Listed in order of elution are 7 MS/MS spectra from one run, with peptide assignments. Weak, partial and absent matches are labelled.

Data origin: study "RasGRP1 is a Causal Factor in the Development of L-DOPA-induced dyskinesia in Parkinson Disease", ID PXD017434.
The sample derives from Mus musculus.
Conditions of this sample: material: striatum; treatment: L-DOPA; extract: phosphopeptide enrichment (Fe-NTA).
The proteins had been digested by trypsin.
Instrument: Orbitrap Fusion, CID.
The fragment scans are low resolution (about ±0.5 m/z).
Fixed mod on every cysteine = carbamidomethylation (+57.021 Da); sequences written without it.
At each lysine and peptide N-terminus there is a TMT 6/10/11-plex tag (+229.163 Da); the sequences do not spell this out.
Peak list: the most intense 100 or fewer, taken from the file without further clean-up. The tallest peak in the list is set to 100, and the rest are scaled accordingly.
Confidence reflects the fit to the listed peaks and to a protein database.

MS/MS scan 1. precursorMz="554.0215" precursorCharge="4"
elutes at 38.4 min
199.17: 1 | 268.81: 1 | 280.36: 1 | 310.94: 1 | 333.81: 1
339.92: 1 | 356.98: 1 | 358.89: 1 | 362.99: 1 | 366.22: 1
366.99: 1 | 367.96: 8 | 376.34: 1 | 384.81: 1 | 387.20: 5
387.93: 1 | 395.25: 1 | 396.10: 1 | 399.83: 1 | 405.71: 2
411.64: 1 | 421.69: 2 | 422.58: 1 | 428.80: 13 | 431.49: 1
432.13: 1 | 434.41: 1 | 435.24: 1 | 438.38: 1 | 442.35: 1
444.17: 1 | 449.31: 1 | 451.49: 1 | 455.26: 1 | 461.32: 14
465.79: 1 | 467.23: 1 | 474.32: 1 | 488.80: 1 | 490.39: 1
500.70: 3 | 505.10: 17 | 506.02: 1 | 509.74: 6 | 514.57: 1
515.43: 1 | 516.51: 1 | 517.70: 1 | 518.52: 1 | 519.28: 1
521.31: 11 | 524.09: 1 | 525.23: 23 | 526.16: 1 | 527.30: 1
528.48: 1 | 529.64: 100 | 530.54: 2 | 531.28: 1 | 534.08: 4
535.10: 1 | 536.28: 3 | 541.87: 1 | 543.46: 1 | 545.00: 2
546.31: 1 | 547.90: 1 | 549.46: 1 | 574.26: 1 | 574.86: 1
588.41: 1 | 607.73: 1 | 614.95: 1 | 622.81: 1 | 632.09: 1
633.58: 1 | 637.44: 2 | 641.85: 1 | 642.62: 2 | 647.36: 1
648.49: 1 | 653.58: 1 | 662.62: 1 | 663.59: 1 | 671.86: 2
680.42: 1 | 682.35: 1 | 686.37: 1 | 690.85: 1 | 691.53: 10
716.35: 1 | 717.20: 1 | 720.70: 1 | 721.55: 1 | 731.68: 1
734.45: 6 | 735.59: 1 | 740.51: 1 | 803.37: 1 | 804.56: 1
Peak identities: 536.28 -> y2 +CK, 734.45 -> y4 +PT, 367.96 -> y4 2+, 387.20 -> b3 2+ +KAD, 405.71 -> b7-H3PO4 3+, 691.53 -> b8-H3PO4 2+, 461.32 -> b8-H3PO4 3+, 529.64 -> parent-H3PO4 4+, 735.59 -> y4 13C
Call: KADS[+79.9663]RSES[+79.9663]PTCK (confidence 55%); KADSRS[+79.9663]ES[+79.9663]PTCK (confidence 30%); KADS[+79.9663]RS[+79.9663]ESPTCK (confidence 10%)

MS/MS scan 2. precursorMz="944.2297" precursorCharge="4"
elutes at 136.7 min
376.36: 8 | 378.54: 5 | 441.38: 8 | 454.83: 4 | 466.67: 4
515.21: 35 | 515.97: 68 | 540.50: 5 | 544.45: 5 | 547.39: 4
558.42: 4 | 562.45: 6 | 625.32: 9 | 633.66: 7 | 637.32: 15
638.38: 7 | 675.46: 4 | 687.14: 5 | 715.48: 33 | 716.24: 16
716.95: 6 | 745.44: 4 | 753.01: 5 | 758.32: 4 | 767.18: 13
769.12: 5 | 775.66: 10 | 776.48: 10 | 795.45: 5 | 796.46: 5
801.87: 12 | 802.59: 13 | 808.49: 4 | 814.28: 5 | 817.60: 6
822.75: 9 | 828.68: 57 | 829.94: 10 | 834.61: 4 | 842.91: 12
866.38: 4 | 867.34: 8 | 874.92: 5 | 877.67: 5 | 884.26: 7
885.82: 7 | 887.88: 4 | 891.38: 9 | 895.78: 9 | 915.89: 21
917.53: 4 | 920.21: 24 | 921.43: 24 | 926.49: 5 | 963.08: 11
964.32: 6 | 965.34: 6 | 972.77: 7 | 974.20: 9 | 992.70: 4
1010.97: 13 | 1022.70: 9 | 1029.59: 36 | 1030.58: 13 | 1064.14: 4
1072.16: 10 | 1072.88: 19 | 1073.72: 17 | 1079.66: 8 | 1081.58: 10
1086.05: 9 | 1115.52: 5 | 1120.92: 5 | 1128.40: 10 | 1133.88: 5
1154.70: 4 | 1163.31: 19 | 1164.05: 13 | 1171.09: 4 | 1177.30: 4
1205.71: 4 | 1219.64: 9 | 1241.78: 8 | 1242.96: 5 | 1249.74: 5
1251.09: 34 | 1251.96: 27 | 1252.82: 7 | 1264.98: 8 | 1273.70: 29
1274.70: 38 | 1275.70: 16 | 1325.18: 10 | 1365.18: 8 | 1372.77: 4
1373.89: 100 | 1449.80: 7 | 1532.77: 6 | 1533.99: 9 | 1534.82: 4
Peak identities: 376.36 -> y1 +K, 562.45 -> y3 +SV, 1029.59 -> y8, 515.21 -> y8 2+, 1273.70 -> y10 +PF, 637.32 -> y10 2+, 715.48 -> y16 3+, 1163.31 -> y17 2+ +T[+79.9663], 1219.64 -> y18 2+ +L, 675.46 -> b4, 891.38 -> b6 +SE, 1249.74 -> b9 +TQE, 1449.80 -> b11 +SL, 1251.09 -> b18 2+, 544.45 -> y3-H2O, 441.38 -> b2-H2O, 745.44 -> b5-NH3, 1532.77 -> b12-H3PO4, 1372.77 -> b21-H3PO4 2+, 1072.88 -> y16 2+ or b17 2+, 920.21 -> parent-H3PO4 4+, 1030.58 -> y8 13C
Call: TQSESETQESLT[+79.9663]PSEVTKPFPPSDASVK (confidence 65%); TQSESETQESLTPS[+79.9663]EVTKPFPPSDASVK (confidence 25%); TQSESETQES[+79.9663]LTPSEVTKPFPPSDASVK (confidence 10%)

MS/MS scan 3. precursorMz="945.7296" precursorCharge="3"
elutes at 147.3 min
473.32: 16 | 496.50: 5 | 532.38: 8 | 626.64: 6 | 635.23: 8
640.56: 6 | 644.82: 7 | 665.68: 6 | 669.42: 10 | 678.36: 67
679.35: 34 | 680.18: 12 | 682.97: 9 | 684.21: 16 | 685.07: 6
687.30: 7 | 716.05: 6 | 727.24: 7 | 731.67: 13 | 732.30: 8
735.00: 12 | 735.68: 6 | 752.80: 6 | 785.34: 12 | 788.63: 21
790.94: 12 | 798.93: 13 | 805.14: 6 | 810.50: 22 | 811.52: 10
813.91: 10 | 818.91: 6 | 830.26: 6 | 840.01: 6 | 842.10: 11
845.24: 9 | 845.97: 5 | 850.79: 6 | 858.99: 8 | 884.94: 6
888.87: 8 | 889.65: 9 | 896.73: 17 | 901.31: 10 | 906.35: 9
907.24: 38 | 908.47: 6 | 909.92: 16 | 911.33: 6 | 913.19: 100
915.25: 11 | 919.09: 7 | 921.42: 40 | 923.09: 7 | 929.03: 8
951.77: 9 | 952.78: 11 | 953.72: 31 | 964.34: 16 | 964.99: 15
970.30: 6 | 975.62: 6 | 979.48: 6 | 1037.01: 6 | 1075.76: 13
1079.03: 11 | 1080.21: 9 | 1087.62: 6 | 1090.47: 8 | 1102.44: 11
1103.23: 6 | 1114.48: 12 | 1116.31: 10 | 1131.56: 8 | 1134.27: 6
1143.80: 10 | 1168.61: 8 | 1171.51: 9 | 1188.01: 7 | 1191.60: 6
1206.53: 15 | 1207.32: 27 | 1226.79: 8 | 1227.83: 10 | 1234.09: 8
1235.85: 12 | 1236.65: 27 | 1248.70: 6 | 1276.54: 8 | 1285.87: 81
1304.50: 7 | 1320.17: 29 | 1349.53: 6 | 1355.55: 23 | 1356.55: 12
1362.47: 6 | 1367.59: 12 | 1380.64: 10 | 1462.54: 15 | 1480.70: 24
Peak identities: 1114.48 -> y10, 1171.51 -> y11 +G, 1355.55 -> y13 +PS, 678.36 -> y13 2+, 735.00 -> y14 2+ +L, 785.34 -> y15 2+ +T, 813.91 -> y16 2+ +G, 921.42 -> y18 2+ +ES, 906.35 -> b5, 1367.59 -> b10, 1480.70 -> b11 +L, 1285.87 -> b22 2+, 845.24 -> y7-H2O, 1168.61 -> b9-H3PO4, 1349.53 -> b10-H2O, 1462.54 -> b11-H2O, 1320.17 -> b23-H2O 2+, 909.92 -> b15 2+ or b16-H3PO4 2+, 913.19 -> parent-H3PO4 3+, 1356.55 -> y13 13C
Call: TLS[+79.9663]QS[+79.9663]SESGTLPSGPPGHTMEVSC (confidence 30%); TLSQS[+79.9663]S[+79.9663]ESGTLPSGPPGHTMEVSC (confidence 10%); TLS[+79.9663]QSS[+79.9663]ESGTLPSGPPGHTMEVSC (confidence 10%); T[+79.9663]LS[+79.9663]QSSESGTLPSGPPGHTMEVSC (confidence 10%)

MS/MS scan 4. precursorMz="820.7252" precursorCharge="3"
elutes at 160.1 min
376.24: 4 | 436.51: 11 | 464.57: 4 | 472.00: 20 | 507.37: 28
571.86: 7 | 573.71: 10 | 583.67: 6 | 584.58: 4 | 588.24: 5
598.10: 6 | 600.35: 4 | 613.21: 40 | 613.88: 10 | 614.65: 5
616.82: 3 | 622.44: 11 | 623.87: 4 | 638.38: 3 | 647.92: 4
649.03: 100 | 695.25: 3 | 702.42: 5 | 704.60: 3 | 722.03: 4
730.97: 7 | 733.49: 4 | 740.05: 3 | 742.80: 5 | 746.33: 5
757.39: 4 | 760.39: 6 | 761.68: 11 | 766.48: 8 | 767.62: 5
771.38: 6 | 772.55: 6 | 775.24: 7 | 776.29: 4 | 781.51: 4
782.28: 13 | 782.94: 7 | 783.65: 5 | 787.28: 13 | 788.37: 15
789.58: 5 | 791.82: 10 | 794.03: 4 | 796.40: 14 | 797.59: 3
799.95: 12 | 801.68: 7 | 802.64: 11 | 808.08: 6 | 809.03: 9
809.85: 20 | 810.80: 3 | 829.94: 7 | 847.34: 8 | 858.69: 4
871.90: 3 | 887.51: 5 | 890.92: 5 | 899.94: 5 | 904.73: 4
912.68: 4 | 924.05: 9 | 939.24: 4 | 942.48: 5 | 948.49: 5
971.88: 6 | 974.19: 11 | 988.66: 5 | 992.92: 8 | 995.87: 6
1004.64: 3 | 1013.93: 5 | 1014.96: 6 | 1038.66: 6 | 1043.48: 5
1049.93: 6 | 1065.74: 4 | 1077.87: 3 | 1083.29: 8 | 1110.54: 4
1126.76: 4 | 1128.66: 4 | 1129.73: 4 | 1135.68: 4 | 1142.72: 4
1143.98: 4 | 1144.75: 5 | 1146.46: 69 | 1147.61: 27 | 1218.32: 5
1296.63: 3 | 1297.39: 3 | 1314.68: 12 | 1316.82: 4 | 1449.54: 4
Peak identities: 948.49 -> y8, 1146.46 -> y10 +PT, 573.71 -> y10 2+, 436.51 -> b6 2+, 942.48 -> b7 +A, 472.00 -> b7 2+, 507.37 -> b8 2+ +A, 1142.72 -> b9 +E, 622.44 -> b10 2+ +T, 1314.68 -> b11 +A, 974.19 -> y20-H3PO4 2+, 613.21 -> b10-H2O 2+, 649.03 -> b11-H2O 2+, 782.28 -> b5-H2O or y16-H3PO4 2+, 788.37 -> parent-H3PO4 3+, 1147.61 -> y10 13C
Call: WEIAAAAAETAPTSTYSS[+79.9663]PAR (confidence 55%); WEIAAAAAETAPTSTYS[+79.9663]SPAR (confidence 15%); WEIAAAAAETAPTS[+79.9663]TYSSPAR (confidence 10%); WEIAAAAAETAPTSTY[+79.9663]SSPAR (confidence 5%)

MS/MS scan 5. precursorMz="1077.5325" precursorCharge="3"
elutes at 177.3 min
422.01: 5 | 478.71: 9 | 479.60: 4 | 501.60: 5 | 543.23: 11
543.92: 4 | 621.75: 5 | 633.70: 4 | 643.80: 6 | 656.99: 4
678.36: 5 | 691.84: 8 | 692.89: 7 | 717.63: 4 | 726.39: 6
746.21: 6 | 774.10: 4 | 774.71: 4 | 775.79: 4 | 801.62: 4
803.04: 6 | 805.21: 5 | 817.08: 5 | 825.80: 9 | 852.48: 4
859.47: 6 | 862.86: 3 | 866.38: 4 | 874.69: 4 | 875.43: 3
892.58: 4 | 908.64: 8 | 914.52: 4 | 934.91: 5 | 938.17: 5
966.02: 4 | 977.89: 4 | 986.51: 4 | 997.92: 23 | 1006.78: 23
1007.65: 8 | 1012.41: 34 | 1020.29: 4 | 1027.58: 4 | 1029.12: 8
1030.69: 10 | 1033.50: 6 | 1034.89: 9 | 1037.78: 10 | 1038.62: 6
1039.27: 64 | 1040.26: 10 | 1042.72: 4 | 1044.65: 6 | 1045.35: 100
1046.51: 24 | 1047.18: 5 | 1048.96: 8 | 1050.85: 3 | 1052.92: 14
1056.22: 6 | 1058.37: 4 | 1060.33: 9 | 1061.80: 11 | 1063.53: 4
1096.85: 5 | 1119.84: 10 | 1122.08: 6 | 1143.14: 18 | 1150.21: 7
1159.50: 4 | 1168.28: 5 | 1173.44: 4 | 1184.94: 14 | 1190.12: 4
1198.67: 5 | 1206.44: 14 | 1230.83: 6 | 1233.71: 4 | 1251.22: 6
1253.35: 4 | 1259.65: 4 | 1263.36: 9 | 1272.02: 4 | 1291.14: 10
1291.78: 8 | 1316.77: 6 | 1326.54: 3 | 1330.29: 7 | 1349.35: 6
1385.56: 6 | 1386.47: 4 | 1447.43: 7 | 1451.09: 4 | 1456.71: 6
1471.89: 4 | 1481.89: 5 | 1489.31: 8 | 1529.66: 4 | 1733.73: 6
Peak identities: 859.47 -> y5, 478.71 -> y6 2+ +P, 543.23 -> y7 2+ +E, 1184.94 -> y8 +V, 874.69 -> y13 2+, 986.51 -> y15 2+ +GS[+79.9663], 1150.21 -> y18 2+ +LLT, 1259.65 -> b9, 1316.77 -> b10 +G, 1044.65 -> y17-H3PO4 2+, 1027.58 -> b7-H2O, 825.80 -> y12 2+ or y13-H3PO4 2+, 1045.35 -> parent-H3PO4 3+
Call: NMTVEQLLTGS[+79.9663]PTS[+79.9663]PTVEPEKPTR (confidence 60%); NMTVEQLLTGSPT[+79.9663]S[+79.9663]PTVEPEKPTR (confidence 20%)

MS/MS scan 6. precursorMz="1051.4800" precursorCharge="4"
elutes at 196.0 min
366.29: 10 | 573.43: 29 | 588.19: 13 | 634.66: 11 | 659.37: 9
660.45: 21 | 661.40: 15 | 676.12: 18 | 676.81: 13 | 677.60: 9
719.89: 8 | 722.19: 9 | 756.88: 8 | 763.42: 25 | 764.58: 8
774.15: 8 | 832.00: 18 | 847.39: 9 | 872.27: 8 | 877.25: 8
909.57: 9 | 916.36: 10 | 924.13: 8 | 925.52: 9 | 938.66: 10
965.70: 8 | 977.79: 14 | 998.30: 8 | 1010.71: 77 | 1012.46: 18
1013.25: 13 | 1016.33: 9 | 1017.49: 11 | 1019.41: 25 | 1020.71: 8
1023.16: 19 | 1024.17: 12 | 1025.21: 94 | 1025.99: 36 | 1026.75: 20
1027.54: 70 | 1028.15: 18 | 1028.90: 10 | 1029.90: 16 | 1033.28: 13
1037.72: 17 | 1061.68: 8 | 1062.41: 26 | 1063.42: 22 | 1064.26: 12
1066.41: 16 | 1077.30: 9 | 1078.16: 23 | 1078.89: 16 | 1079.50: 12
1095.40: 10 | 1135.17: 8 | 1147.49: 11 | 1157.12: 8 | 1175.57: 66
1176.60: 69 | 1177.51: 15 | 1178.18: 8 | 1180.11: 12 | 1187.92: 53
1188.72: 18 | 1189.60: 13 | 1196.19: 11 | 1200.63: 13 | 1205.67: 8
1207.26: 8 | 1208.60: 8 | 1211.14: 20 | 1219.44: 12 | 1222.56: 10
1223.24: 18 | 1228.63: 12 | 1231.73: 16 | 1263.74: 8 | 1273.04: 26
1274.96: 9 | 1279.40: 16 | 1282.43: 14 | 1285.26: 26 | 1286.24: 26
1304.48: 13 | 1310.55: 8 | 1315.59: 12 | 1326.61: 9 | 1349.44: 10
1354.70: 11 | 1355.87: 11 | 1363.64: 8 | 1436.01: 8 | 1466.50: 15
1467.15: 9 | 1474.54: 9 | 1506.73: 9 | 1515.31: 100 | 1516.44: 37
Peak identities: 573.43 -> y5, 660.45 -> y6 +S, 1200.63 -> y10, 1315.59 -> y11 +D, 1078.16 -> y18 2+, 1285.26 -> y23 2+, 1176.60 -> y32 3+, 763.42 -> b5, 1062.41 -> b8 +PSD, 1175.57 -> b9 +I, 1506.73 -> b12 +PFS, 1025.21 -> b18 2+, 1187.92 -> b21 2+ +PDL, 764.58 -> b5 13C, 1063.42 -> b8 13C
Call: EFGISPSDIPFSQGGGSRPDLS[+79.9663]PSYDYDDFSPSITR (confidence 70%); EFGISPSDIPFSQGGGSRPDLSPS[+79.9663]YDYDDFSPSITR (confidence 15%); EFGISPSDIPFSQGGGSRPDLSPSY[+79.9663]DYDDFSPSITR (confidence 5%)

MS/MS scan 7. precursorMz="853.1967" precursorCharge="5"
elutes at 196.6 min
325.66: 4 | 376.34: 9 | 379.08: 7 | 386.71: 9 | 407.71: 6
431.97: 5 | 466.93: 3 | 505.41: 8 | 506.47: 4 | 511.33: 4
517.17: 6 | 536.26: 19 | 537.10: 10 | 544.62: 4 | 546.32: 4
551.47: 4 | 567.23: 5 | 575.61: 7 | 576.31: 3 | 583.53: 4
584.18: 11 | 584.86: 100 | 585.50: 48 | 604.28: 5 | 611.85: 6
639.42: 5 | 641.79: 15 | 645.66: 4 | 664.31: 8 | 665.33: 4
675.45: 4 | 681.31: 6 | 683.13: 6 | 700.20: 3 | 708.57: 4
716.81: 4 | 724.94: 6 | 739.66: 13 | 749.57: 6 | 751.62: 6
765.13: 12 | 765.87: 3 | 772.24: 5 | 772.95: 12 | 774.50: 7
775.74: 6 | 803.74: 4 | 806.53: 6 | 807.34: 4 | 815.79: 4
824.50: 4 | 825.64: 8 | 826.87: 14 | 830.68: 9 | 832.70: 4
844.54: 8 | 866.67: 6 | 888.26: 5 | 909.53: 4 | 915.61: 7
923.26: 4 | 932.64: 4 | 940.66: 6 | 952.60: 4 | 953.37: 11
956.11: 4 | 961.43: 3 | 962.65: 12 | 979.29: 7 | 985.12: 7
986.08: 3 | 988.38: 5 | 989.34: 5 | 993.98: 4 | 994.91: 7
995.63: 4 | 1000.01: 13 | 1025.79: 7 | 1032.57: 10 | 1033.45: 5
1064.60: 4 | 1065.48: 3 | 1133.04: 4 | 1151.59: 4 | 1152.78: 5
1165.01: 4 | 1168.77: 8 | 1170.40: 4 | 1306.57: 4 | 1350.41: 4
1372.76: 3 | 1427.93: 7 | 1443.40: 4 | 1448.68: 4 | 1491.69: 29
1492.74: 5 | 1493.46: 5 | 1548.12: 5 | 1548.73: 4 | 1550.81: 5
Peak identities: 376.34 -> y1 +K, 505.41 -> y2 +E, 675.45 -> y4 +AV, 386.71 -> y5 2+ +P, 536.26 -> y8 2+ +PTT, 1168.77 -> y9 +P, 584.86 -> y9 2+, 641.79 -> y10 2+ +L, 739.66 -> b5, 1427.93 -> y11-NH3, 1152.78 -> b20-H3PO4 2+, 506.47 -> y2 13C
Call: GHDLSPLASDILTNTS[+79.9663]GS[+79.9663]MDEGDDYLPPTTPAVEK (confidence 20%); GHDLSPLASDILTNT[+79.9663]SGS[+79.9663]MDEGDDYLPPTTPAVEK (confidence 15%); GHDLSPLASDILTNT[+79.9663]S[+79.9663]GSMDEGDDYLPPTTPAVEK (confidence 10%); GHDLSPLASDILT[+79.9663]NTSGS[+79.9663]MDEGDDYLPPTTPAVEK (confidence 5%)